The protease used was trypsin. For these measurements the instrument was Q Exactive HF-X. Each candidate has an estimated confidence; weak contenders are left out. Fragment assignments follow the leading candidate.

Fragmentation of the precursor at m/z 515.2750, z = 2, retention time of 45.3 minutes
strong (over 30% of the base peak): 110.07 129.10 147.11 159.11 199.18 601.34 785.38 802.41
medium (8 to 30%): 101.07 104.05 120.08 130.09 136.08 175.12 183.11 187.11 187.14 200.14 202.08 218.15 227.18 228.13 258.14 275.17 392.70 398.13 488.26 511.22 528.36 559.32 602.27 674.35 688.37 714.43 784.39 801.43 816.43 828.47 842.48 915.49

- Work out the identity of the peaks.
  175.12 -> y1 +R, 488.26 -> y4 +NQA, 601.34 -> y5 +L, 714.43 -> y6 +L, 828.47 -> y7 +N, 202.08 -> b2 +NS, 784.39 -> b7, 101.07 -> imm Q

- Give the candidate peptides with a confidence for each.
  NSNLLNQAR (0.99)

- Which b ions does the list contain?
  b2 and b7.